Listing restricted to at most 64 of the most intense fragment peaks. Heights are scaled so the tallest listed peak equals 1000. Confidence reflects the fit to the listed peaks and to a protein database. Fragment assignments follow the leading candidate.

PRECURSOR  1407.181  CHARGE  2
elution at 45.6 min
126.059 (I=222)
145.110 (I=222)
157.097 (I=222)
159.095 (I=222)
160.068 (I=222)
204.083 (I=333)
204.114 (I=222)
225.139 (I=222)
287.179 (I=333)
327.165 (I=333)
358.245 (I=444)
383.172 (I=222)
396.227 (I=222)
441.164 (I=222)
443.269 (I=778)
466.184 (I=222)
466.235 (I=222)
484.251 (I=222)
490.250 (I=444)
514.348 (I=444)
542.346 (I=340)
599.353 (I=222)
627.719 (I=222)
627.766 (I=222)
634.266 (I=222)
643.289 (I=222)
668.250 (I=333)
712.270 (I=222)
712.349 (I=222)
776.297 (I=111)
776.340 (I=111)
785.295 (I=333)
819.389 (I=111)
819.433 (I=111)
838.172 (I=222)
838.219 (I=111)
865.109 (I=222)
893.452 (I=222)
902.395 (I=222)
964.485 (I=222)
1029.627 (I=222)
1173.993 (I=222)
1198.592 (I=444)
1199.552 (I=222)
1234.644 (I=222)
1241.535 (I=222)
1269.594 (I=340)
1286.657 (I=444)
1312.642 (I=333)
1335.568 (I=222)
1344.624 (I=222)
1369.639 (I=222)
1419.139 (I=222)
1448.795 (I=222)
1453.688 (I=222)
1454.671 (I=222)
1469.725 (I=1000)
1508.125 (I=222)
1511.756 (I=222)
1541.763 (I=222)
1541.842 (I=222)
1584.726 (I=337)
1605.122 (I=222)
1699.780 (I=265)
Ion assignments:
- y11+, 1269.594
- y13+ +TV, 1469.725
- y14+ +D, 1584.726
- y15+ +D, 1699.780
- b2+ +(+144.10)-AA, 287.179
- b4+ +VG, 443.269
- b5+ +V, 542.346
- b6+ +G, 599.353
- b12+, 1344.624
Top candidate: (+144.10)-AAVGVGPMTWDDTVAAYAQNYANQR - 90%
PTMs: an iTRAQ 4-plex tag on the N-terminus
Theoretical neutral mass: 2812.3361 Da
Intensity explained: 22%
From protein: Pathogenesis-related protein 1 (COLO4_17813, A0A1R3JBH6)
Species: Corchorus olitorius

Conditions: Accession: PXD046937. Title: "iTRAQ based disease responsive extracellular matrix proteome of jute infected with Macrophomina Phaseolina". Taxonomy: Corchorus olitorius. Sample conditions: run type: fraction series; material: seedling extracellular matrix; extract: CaCl2-extracted cell wall proteins; itraq mix: uninfected control (114), Macrophomina phaseolina infected 24 h (115), 48 h (116), 96 h (117); fraction: SCX fraction 3. Proteins were proteolysed with trypsin. MS used: TripleTOF 6600.